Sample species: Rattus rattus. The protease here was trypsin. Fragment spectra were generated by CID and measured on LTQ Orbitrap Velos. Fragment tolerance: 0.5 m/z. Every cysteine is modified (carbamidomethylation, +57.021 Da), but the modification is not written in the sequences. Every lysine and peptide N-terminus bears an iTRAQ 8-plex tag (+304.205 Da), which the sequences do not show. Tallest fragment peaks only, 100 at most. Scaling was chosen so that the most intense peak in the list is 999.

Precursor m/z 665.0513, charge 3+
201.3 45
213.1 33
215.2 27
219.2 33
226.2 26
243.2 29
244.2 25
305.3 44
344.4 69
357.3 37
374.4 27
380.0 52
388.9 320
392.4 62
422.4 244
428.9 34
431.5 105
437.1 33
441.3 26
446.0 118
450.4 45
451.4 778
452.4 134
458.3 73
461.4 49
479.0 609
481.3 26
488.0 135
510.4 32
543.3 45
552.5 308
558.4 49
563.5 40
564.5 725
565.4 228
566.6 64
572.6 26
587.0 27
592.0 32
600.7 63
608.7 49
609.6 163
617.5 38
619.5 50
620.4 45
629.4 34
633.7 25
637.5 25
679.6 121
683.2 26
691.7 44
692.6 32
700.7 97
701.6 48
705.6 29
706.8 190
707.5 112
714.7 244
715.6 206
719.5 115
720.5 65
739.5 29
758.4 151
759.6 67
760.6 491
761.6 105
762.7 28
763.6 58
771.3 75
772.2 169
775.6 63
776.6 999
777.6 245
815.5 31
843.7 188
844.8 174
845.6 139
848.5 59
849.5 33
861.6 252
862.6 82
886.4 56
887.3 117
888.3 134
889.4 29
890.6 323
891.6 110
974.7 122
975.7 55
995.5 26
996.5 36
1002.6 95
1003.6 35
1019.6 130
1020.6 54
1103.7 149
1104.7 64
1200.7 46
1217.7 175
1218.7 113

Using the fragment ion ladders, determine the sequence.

The precursor ion (m/z 665.0513, charge 3+) has a neutral mass of 1992.132 Da.

y series from the C-terminal end, starting value H2O + H+ (19.018):
y1 451.4: +432.4 = K(+304.21)
y2 564.5: +113.1 = L/I
y3 679.6: +115.1 = D
y4 776.6: +97.0 = P
y5 890.6: +114.0 = N
y6 1019.6: +129.0 = E
Beyond the last y ion, up to the whole peptide (MH+): 973.5 = a gap, left open

b series, read from the N-terminus, beginning at a proton (1.007):
b1 392.4: +391.4 = S with the terminal +304.21
b 760.6: +368.2 = a gap, left open
b 861.6: +101.0 = T
b 974.7: +113.1 = L/I
b 1103.7: +129.0 = E
b 1217.7: +114.0 = N

Sequence with mass gaps: S[368.2 Da]TLENPDLK. L = Leu or Ile.

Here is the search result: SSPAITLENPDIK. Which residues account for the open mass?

SPAI accounts for the 368.2 gap (calc. 368.206).
Whole peptide: calculated 1992.135 Da, measured 1992.132.

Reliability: firm
Fragment matches:
  451.4 y1
  564.5 y2
  679.6 y3
  776.6 y4
  388.9 y4 2+
  890.6 y5
  446.0 y5 2+
  1019.6 y6
  510.4 y6 2+
  617.5 y8 2+
  392.4 b1
  760.6 b5
  861.6 b6
  431.5 b6 2+
  974.7 b7
  488.0 b7 2+
  1103.7 b8
  552.5 b8 2+
  1217.7 b9
  609.6 b9 2+
  772.2 b12 2+
  1002.6 y6-NH3
  700.7 y10-H2O 2+
  629.4 b4-H2O
  422.4 b6-H2O 2+
  479.0 b7-H2O 2+
  758.4 y11 2+ or y4-H2O
  452.4 y1 iso1
  565.4 y2 iso1
  761.6 b5 iso1
  777.6 y4 iso1
  862.6 b6 iso1
  891.6 y5 iso1
  975.7 b7 iso1
  1003.6 y6-NH3 iso1
  1020.6 y6 iso1
  1104.7 b8 iso1
  1218.7 b9 iso1